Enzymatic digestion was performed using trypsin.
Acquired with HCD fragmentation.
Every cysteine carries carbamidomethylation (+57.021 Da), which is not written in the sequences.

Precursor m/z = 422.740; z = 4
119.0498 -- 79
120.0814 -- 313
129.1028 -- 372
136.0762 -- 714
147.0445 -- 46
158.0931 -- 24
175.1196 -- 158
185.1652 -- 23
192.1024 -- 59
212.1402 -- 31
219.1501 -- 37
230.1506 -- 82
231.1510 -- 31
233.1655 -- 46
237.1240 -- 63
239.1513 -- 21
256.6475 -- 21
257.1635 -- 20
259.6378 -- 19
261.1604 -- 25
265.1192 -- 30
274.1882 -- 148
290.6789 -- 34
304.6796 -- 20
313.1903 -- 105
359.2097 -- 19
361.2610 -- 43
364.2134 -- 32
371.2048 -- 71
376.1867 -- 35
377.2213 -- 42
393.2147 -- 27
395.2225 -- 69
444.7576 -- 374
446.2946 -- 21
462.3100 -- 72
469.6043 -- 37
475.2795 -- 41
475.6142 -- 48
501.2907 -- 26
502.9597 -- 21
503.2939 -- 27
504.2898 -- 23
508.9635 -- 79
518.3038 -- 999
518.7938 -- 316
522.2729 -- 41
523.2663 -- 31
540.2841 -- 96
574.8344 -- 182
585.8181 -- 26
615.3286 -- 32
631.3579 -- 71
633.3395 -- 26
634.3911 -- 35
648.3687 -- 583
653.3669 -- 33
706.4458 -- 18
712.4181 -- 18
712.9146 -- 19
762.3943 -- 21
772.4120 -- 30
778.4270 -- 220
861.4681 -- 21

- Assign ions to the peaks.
  120.0814 → imm F
136.0762 → imm Y
158.0931 → y1-17
175.1196 → y1
212.1402 → internal TK-18
230.1506 → internal TK
233.1655 → internal FL-28
237.1240 → a2
257.1635 → y2-17
261.1604 → internal FL
265.1192 → b2
274.1882 → y2
359.2097 → internal TKF-18
371.2048 → internal VRD
376.1867 → b3-17
377.2213 → internal TKF
393.2147 → b3
395.2225 → y6^2+
444.7576 → y7^2+
475.2795 → y11^3+
475.6142 → y11^3+ M+1
508.9635 → y12^3+
522.2729 → b4-18
540.2841 → b4
574.8344 → y9^2+
585.8181 → b9^2+
615.3286 → y5-18
633.3395 → y5
648.3687 → y10^2+
653.3669 → b5
712.4181 → y11^2+
712.9146 → y11^2+ M+1
772.4120 → y6-17

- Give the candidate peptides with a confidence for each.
  YTKFLFVRDPFVR [0.99]

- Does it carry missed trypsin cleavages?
  2, namely after K3 and R8.

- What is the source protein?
  Carbohydrate sulfotransferase 12 (CHST12, Q9NRB3), residues 238 to 250.

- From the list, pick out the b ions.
  b2, b3, b4, b5 and b9.

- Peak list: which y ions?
  y1, y2, y5, y6, y7, y9, y10, y11 and y12.